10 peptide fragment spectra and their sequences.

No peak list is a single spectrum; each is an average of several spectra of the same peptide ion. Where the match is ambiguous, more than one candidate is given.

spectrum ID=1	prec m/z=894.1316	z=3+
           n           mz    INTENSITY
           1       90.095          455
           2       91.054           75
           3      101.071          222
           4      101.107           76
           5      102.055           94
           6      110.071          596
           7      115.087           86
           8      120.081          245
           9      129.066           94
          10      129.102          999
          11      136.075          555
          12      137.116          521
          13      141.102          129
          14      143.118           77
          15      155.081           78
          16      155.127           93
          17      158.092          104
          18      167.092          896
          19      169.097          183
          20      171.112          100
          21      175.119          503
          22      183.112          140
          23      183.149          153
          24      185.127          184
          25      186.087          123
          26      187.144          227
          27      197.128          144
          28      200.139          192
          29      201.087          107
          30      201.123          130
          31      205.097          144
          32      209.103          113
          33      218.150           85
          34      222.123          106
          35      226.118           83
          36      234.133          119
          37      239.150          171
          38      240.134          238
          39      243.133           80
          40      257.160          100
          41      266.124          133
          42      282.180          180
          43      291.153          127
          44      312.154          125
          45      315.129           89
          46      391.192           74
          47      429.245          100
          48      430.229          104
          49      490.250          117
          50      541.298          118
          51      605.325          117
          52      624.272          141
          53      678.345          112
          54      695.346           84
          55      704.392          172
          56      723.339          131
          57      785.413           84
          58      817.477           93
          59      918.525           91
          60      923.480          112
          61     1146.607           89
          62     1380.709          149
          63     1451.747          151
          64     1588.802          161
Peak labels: 175.119 = y1 +R, 391.192 = y3 +TD, 605.325 = y5 +TI, 704.392 = y6 +V, 817.477 = y7 +I, 918.525 = y8 +T, 1146.607 = y10 +NN, 1380.709 = y12 +SF, 1451.747 = y13 +A, 1588.802 = y14 +H, 257.160 = b2 +KQ, 785.413 = b8, 490.250 = b9^2 +H(cam), 158.092 = y1-NH3, 239.150 = b2-H2O, 240.134 = b2-NH3, 120.081 = b2-H2O^2, 101.107 = a1, 101.071 = Imm-Q, 110.071 = Imm-H
Sequences that fit:
1) KQVSDGVAH(cam)IHASFNNTIVTITDR, 95%
Intensity explained: 30%
Residues the ladder does not order: K1-Q2, V3-A8, S13-F14, T20-I21, T22-D23

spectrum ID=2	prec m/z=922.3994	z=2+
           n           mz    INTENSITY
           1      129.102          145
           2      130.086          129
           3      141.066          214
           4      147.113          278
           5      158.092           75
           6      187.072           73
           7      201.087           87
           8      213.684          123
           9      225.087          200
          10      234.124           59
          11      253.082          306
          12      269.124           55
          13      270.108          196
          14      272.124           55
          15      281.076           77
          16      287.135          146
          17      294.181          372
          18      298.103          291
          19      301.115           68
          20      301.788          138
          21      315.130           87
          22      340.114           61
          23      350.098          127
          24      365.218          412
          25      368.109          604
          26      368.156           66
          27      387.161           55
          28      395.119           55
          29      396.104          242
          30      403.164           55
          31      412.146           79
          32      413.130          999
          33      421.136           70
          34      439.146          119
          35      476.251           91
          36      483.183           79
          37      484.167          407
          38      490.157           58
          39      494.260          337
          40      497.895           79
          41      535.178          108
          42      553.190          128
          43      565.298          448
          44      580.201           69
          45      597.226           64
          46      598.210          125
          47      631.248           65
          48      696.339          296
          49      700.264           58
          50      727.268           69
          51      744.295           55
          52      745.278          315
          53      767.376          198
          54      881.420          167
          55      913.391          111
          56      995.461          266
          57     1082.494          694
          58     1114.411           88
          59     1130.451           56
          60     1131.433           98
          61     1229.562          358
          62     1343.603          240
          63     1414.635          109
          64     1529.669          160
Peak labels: 147.113 = y1 +K, 294.181 = y2 +F, 365.218 = y3 +A, 494.260 = y4 +E, 565.298 = y5 +A, 696.339 = y6 +M, 767.376 = y7 +A, 881.420 = y8 +N, 995.461 = y9 +N, 1082.494 = y10 +S, 1229.562 = y11 +F, 1343.603 = y12 +N, 1414.635 = y13 +A, 1529.669 = y14 +D, 315.130 = b2 +QE(cam), 129.102 = y1-H2O, 130.086 = y1-NH3, 476.251 = y4-H2O, 298.103 = b2-NH3, 412.146 = b3-H2O, 413.130 = b3-NH3, 483.183 = b4-H2O, 484.167 = b4-NH3, 597.226 = b5-H2O, 598.210 = b5-NH3, 744.295 = b6-H2O, 745.278 = b6-NH3, 1130.451 = b10-H2O, 1131.433 = b10-NH3, 287.135 = a2, 913.391 = prec-H2O^2, 187.072 = DA internal, 201.087 = AE internal, 272.124 = AEA internal, 301.115 = DAN internal, 387.161 = SNNA internal, 403.164 = AMAE internal
Sequences that fit:
1) QE(cam)DANFSNNAMAEAFK, 99%
Intensity explained: 70%
Residues the ladder does not order: Q1-E2

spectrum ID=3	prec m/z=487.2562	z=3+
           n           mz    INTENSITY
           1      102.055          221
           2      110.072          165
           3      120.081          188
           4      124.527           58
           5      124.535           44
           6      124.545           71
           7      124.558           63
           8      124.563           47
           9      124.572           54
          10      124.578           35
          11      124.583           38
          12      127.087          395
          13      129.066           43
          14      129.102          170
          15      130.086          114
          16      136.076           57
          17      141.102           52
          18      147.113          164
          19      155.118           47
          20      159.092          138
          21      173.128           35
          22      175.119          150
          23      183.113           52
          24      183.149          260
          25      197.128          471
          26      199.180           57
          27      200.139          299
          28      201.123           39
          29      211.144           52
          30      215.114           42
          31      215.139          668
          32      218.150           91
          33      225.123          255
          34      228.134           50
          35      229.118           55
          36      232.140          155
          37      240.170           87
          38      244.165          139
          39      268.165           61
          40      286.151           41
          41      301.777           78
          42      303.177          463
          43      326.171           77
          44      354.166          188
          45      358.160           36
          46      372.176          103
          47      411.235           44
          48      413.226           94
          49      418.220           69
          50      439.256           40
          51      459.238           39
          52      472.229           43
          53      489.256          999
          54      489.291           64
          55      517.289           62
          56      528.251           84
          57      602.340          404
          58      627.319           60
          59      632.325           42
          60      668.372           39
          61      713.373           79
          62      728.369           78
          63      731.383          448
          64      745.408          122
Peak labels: 147.113 = y1 +K, 218.150 = y2 +A, 668.372 = y6, 211.144 = b2 +PI, 326.171 = b3 +D, 129.102 = y1-H2O, 130.086 = y1-NH3, 200.139 = y2-H2O, 201.123 = y2-NH3, 183.149 = a2, 102.055 = Imm-E, 110.072 = Imm-H
Sequences that fit:
1) PIDSLEHHAEIAK, 90%
Intensity explained: 19%
Residues the ladder does not order: P1-I2, S4-H7, H8-I11

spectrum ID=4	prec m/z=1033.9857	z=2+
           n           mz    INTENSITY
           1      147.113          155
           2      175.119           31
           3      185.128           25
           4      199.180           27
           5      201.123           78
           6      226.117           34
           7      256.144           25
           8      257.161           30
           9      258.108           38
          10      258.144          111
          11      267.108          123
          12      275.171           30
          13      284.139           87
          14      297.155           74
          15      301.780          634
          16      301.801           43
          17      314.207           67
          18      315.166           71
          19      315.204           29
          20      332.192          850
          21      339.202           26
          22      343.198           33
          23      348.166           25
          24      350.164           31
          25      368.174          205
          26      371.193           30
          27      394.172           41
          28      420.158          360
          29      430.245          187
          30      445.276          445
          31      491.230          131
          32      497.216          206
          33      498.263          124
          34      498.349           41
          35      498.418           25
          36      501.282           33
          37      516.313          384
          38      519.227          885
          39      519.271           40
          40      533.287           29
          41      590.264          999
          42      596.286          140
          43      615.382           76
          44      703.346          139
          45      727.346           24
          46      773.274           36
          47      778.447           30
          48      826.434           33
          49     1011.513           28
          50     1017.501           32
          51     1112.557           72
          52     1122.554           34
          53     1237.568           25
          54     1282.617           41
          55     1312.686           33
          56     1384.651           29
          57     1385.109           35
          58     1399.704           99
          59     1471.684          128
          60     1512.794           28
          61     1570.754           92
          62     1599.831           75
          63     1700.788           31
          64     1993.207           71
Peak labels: 147.113 = y1 +K, 430.245 = y3 +PW, 501.282 = y4 +A, 1122.554 = y10, 1384.651 = y12 +FD, 1471.684 = y13 +S, 1570.754 = y14 +V, 368.174 = b3 +MVH, 497.216 = b4 +E, 596.286 = b5 +V, 727.346 = y13-H2O^2, 350.164 = b3-H2O
Sequences that fit:
1) MVHEVSFDGFTTQSAPWK, 99%
Intensity explained: 15%
Residues the ladder does not order: M1-H3, F7-D8, G9-S14, P16-W17

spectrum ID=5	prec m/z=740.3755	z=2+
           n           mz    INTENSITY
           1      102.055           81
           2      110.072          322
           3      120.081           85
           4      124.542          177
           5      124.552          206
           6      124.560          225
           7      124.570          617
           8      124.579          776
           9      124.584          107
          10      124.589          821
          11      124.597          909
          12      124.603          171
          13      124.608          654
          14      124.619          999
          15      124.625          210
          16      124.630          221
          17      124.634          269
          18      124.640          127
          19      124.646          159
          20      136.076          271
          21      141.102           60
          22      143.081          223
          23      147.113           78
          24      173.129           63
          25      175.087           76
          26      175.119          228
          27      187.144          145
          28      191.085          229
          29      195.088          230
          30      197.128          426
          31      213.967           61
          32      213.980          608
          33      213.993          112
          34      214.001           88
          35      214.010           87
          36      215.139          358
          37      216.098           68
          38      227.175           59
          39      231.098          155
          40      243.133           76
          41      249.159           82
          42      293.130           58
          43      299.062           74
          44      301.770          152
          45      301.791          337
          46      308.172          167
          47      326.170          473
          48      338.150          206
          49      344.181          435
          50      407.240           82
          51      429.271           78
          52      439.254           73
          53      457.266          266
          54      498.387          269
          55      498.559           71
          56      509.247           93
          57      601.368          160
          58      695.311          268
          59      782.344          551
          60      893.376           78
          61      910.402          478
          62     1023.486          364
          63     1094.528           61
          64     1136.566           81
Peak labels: 175.119 = y1 +R, 509.247 = y4 +GNY, 695.311 = y6 +GE, 782.344 = y7 +S, 910.402 = y8 +Q, 1023.486 = y9 +L, 1136.566 = y10 +L, 215.139 = b2 +LT, 344.181 = b3 +E, 457.266 = b4 +L, 893.376 = y8-NH3, 197.128 = b2-H2O, 326.170 = b3-H2O, 439.254 = b4-H2O, 187.144 = a2, 429.271 = a4, 102.055 = Imm-E, 136.076 = Imm-Y
Sequences that fit:
1) LTELLQSGEGNYR, 99%
Intensity explained: 30%
Residues the ladder does not order: L1-T2, G8-E9, G10-Y12

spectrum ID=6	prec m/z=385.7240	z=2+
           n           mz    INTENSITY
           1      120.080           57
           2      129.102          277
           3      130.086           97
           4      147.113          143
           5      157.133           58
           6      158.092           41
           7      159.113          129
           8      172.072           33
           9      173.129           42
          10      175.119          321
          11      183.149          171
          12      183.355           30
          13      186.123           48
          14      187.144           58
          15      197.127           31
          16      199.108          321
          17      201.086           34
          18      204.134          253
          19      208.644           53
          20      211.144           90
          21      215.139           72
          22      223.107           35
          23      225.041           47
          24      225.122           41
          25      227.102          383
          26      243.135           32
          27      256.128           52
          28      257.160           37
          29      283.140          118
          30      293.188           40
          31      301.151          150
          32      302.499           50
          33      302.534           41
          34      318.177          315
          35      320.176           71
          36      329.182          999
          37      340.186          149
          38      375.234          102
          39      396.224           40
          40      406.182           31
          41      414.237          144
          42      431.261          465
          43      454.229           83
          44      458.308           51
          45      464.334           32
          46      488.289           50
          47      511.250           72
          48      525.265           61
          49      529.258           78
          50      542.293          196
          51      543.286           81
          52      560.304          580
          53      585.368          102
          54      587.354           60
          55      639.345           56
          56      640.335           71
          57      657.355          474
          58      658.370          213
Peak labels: 147.113 = y1 +K, 204.134 = y2 +G, 318.177 = y3 +N, 431.261 = y4 +L, 560.304 = y5 +E, 657.355 = y6 +P, 329.182 = y6^2, 211.144 = b2 +LP, 340.186 = b3 +E, 129.102 = y1-H2O, 130.086 = y1-NH3, 186.123 = y2-H2O, 301.151 = y3-NH3, 414.237 = y4-NH3, 542.293 = y5-H2O, 639.345 = y6-H2O, 640.335 = y6-NH3, 320.176 = y6-H2O^2, 183.149 = a2, 172.072 = NG internal, 199.108 = PE-CO internal, 215.139 = EL-CO internal, 225.122 = EL-H2O internal, 227.102 = PE internal, 243.135 = EL internal, 454.229 = PELN internal, 511.250 = PELNG internal, 658.370 = y6 M+1
Sequences that fit:
1) LPELNGK, 99%
Intensity explained: 75%
Residues the ladder does not order: none

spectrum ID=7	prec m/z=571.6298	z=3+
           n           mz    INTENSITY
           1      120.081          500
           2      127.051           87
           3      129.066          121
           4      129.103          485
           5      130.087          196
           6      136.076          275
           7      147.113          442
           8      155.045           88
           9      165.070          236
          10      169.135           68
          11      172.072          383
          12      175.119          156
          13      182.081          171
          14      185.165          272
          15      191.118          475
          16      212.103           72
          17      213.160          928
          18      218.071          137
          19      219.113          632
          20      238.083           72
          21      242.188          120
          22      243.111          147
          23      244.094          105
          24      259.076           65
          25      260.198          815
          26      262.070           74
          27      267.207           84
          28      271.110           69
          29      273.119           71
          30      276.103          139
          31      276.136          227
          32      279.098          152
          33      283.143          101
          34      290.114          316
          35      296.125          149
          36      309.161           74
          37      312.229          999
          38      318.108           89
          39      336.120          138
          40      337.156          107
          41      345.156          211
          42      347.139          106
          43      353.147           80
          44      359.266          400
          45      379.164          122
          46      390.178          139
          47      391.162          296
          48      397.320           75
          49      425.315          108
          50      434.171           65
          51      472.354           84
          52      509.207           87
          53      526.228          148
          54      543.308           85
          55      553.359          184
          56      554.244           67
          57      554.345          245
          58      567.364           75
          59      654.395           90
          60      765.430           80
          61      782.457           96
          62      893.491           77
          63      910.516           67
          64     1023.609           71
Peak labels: 147.113 = y1 +K, 260.198 = y2 +L, 567.364 = y4 +H(cam)L, 654.395 = y5 +S, 782.457 = y6 +Q, 910.516 = y7 +Q, 1023.609 = y8 +L, 276.103 = b2 +M(ox)Q, 347.139 = b3 +A, 129.103 = y1-H2O, 130.087 = y1-NH3, 242.188 = y2-H2O, 765.430 = y6-NH3, 893.491 = y7-NH3, 212.103 = b2-CH4SO, 259.076 = b2-NH3, 283.143 = b3-CH4SO
Sequences that fit:
1) M(ox)QAASGQLQQSH(cam)LLK, 99%
Intensity explained: 24%
Residues the ladder does not order: M1-Q2, A4-Q7, H12-L13

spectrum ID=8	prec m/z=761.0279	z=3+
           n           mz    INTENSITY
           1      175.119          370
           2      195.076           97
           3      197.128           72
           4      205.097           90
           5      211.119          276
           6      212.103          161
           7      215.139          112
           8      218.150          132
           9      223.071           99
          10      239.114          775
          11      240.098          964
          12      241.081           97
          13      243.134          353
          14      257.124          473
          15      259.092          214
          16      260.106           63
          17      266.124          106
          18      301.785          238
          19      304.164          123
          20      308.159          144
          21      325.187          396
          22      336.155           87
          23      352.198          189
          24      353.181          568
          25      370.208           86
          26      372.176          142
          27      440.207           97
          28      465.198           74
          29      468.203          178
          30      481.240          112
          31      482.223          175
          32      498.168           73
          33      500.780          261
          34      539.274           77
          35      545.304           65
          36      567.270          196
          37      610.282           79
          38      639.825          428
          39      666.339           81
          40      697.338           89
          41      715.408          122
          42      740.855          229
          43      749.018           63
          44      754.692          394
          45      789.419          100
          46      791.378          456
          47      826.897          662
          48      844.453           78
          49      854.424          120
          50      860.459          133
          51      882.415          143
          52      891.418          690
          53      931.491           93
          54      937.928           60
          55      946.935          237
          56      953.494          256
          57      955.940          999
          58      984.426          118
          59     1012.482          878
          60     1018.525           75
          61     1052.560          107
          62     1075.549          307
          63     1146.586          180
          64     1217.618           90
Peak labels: 175.119 = y1 +R, 304.164 = y2 +E, 545.304 = y4 +LQ, 257.124 = b2 +QQ, 370.208 = b3 +I, 239.114 = b2-H2O, 240.098 = b2-NH3, 352.198 = b3-H2O, 353.181 = b3-NH3, 481.240 = b4-H2O, 482.223 = b4-NH3, 610.282 = b5-H2O, 984.426 = b9-H2O, 372.176 = IEE internal
Sequences that fit:
1) QQIEEATSDYDREK(carb)LQER, 90%
Intensity explained: 28%
Residues the ladder does not order: E4-K14, L15-Q16

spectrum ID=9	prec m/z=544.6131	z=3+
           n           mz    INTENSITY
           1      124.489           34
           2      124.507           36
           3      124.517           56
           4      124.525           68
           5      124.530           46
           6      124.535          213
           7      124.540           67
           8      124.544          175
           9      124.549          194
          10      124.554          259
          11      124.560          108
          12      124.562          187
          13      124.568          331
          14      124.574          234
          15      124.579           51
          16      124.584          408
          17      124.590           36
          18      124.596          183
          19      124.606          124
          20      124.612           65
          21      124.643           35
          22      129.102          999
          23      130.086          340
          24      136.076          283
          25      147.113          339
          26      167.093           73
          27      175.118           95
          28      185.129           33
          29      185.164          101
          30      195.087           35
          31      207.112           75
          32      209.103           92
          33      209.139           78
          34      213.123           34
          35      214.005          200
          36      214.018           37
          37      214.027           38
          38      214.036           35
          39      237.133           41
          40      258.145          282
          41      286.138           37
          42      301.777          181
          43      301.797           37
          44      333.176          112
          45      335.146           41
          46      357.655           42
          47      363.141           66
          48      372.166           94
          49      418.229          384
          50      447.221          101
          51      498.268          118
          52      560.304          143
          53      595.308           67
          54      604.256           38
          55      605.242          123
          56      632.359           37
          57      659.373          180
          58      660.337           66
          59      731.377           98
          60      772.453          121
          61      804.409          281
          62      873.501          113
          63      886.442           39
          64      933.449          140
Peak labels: 147.113 = y1 +K, 333.176 = y3 +GE, 167.093 = y3^2, 447.221 = y4 +N, 560.304 = y5 +I, 659.373 = y6 +V, 772.453 = y7 +L, 873.501 = y8 +T, 129.102 = y1-H2O, 130.086 = y1-NH3, 258.145 = y2-H2O, 363.141 = b4-NH3, 604.256 = b7-H2O, 605.242 = b7-NH3
Sequences that fit:
1) QGGHNAGHTLVINGEK, 90%
Intensity explained: 35%
Residues the ladder does not order: Q1-H8, G14-E15

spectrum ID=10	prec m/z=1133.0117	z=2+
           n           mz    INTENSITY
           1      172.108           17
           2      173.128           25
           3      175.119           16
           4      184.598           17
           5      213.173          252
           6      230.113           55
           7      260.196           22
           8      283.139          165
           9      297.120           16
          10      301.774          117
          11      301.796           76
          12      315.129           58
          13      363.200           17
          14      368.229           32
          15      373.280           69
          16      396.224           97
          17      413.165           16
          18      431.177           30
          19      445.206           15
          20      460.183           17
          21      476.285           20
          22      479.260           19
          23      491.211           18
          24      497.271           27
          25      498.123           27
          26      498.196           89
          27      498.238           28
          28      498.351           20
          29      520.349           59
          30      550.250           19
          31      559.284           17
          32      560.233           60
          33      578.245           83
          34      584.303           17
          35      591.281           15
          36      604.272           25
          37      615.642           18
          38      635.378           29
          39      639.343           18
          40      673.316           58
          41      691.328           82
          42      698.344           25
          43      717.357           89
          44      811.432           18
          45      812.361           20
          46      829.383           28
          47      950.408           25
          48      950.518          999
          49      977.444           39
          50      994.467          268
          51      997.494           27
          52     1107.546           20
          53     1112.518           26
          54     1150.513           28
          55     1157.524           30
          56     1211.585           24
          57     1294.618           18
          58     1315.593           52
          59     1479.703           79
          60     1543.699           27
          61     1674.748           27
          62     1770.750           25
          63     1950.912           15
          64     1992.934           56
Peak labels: 175.119 = y1 +R, 363.200 = y3 +TS, 476.285 = y4 +I, 639.343 = y5 +Y, 811.432 = y7 +TA, 997.494 = y9 +AD, 1112.518 = y10 +D, 1211.585 = y11 +V, 1543.699 = y14 +GQM(ox), 1674.748 = y15 +M, 1950.912 = y17 +YL, 315.129 = b3 +ENA, 591.281 = b5 +YL, 1294.618 = y12-CH4SO, 1479.703 = y14-CH4SO, 829.383 = y15-NH3^2, 297.120 = b3-H2O, 460.183 = b4-H2O
Sequences that fit:
1) ENAYLMGQM(ox)VDADTAYITSR, 85%
2) ENAYLM(ox)GQMVDADTAYITSR, 5%
The fragments leave the site open.
Intensity explained: 12%
Residues the ladder does not order: E1-A3, Y4-L5, G7-M9, A12-D13, T14-A15, T18-S19

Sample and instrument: Derived from Escherichia coli. Tandem mass spectra were obtained by HCD.